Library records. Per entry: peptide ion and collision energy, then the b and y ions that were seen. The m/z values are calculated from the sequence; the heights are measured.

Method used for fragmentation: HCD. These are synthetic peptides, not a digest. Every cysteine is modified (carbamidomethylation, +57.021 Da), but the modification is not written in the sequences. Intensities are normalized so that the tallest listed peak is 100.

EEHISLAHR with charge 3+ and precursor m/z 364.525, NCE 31
-----
156.59		37 = y2++
175.12		52 = y1
192.11		32 = y3++
198.58		1 = b3++
248.65		8 = y4++
259.09		2 = b2
292.17		17 = y5++
298.64		2 = b5++
312.18		86 = y2
348.71		11 = y6++
383.21		100 = y3
396.15		11 = b3
417.24		18 = y7++
459.23		4 = b8++
481.76		2 = y8++
496.30		18 = y4
509.24		6 = b4
583.33		33 = y5
596.27		10 = b5
696.42		8 = y6
709.35		2 = b6
780.39		1 = b7
-----

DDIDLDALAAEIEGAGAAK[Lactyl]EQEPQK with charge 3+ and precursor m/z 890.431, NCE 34
-----
147.11		99 = y1
231.06		31 = b2
315.17		100 = y5++
372.22		86 = y3
459.17		37 = b4
758.37		71 = y6
958.48		72 = y7
1029.52		47 = y8
1157.58		75 = y10
1285.64		71 = y12
-----

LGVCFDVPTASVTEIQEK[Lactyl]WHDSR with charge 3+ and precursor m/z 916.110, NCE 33
-----
171.11		20 = b2
175.12		16 = y1
262.15		54 = y2
270.18		16 = b3
377.18		17 = y3
430.21		2 = b4
514.24		32 = y4
515.24		3 = y7++
579.27		2 = y8++
635.81		5 = y9++
700.32		34 = y5
750.86		6 = y11++
800.39		4 = y12++
843.91		9 = y13++
879.43		11 = y14++
900.43		32 = y6
929.95		6 = y15++
978.48		100 = y16++
1028.01		17 = y17++
1029.47		33 = y7
1085.52		6 = y18++
1157.53		59 = y8
1159.06		6 = y19++
1270.62		42 = y9
1317.12		51 = y22++
1399.66		30 = y10
1500.71		72 = y11
1599.78		13 = y12
1686.81		17 = y13
1757.85		8 = y14
1858.89		4 = y15
1955.95		14 = y16
-----

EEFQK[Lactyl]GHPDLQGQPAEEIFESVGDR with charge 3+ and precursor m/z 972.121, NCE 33
-----
175.12		36 = y1
259.09		21 = b2
347.17		11 = y3
406.16		4 = b3
446.24		8 = y4
533.27		27 = y5
534.22		4 = b4
662.31		22 = y6
674.82		9 = y12++
791.36		5 = b6
809.38		68 = y7
922.46		36 = y8
928.42		17 = b7
1051.51		34 = y9
1053.49		8 = b18++
1140.50		8 = b9
1180.55		45 = y10
1251.59		24 = y11
1253.58		9 = b10
1348.64		100 = y12
1381.64		9 = b11
1438.66		11 = b12
1533.72		9 = y14
1566.72		20 = b13
-----

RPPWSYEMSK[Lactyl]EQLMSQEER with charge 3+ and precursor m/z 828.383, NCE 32
-----
175.12		100 = y1
254.16		4 = b2
351.21		3 = b3
394.20		5 = b6++
433.20		17 = y3
446.71		1 = y7++
458.72		1 = b7++
524.24		13 = b8++
561.26		9 = y4
624.33		10 = b5
648.29		73 = y5
667.81		1 = b10++
732.33		3 = b11++
779.34		48 = y6
784.36		2 = y12++
796.36		9 = b12++
852.91		8 = b13++
892.42		35 = y7
916.43		26 = b7
1020.48		22 = y8
1025.97		4 = b16++
1047.47		20 = b8
1115.49		3 = y17++
1134.50		20 = b9
1149.52		16 = y9
1334.62		5 = b10
1349.64		2 = y10
1463.66		7 = b11
1704.81		3 = b13
-----

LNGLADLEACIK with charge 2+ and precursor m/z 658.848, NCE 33
-----
147.11		8 = y1
228.13		100 = b2
285.16		31 = b3
398.24		15 = b4
469.28		44 = b5
584.30		18 = b6
697.39		49 = b7
-----

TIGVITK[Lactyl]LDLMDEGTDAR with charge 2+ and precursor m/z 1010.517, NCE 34
-----
175.12		25 = y1
215.14		62 = b2
246.16		100 = y2
272.16		95 = b3
361.18		7 = y3
371.23		57 = b4
484.31		10 = b5
519.25		27 = y5
585.36		3 = b6
648.29		59 = y6
763.32		30 = y7
785.48		4 = b7
894.36		37 = y8
1007.45		65 = y9
1122.47		94 = y10
1235.56		89 = y11
1435.67		40 = y12
1536.72		86 = y13
1649.81		39 = y14
1748.87		3 = y15
1805.89		10 = y16
-----